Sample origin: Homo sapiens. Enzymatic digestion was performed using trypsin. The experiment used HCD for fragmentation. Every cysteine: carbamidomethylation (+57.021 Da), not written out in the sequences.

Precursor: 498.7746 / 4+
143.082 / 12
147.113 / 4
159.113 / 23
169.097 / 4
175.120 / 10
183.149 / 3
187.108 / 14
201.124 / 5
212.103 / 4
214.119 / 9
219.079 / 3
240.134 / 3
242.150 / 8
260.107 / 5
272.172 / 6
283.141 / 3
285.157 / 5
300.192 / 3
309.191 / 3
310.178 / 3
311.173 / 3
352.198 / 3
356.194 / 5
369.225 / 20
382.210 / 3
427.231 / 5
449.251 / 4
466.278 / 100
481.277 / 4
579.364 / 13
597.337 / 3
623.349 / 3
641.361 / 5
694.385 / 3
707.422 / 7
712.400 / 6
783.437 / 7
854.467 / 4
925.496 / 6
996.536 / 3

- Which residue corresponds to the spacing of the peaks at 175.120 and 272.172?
  The spacing of 97.052 matches proline (P), whose residue mass is 97.053.

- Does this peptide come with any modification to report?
  No, none to report.

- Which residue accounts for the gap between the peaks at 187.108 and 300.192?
  Between the peaks lies a gap of 113.084, matching leucine or isoleucine (L/I), for which the residue mass is 113.084.

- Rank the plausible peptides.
  SVLQAAAAAAAAASMQLPPPR
Probability correct: 0.99
Close rivals: n/a

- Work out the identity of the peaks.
  143.082 = int AA | 159.113 = a2 | 169.097 = b2-H2O | 175.120 = y1 | 187.108 = b2 | 214.119 = int AAA | 219.079 = int SM | 242.150 = int LQ | 260.107 = int MQ | 272.172 = y2 | 285.157 = int AAAA | 300.192 = b3 | 352.198 = y3-NH3 | 369.225 = y3 | 449.251 = y4-NH3 | 466.278 = y4 | 481.277 = b5-H2O | 579.364 = y5 | 623.349 = b7-H2O | 641.361 = b7 | 694.385 = b8-H2O | 707.422 = y6 | 712.400 = b8 | 783.437 = b9 | 854.467 = b10 | 996.536 = prec(2+)